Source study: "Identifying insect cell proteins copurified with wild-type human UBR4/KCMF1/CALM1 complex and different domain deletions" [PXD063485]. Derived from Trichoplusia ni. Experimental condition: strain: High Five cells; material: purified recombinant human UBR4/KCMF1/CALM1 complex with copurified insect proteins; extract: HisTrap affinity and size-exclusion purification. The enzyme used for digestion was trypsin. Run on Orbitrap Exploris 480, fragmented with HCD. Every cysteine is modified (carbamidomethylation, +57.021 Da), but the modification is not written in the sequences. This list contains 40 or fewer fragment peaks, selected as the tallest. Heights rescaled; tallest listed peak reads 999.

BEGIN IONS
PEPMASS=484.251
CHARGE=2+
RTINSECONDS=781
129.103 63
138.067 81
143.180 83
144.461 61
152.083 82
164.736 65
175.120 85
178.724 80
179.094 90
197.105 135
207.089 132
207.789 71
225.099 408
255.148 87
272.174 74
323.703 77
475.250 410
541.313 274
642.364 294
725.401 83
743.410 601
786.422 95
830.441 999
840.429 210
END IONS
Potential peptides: {"HSTTPATPR": 0.99}
PTMs: none
Molecular formula: C40H66N14O14
Calculated mass: 966.4883 Da
Explained intensity: 77%
Bonds covered: 6 of 8
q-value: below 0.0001
Observed mass: 966.487 Da
Residues whose order the peaks leave open: P5-T7
Fragment ions: y1 175.120 | y2 272.174 | y5 541.313 | y6 642.364 | y7 743.410 | y8 830.441 | b2 225.099 | y2-NH3 255.148 | y7-H2O 725.401 | b2-H2O 207.089 | a2 197.105 | p-H2O²⁺ 475.250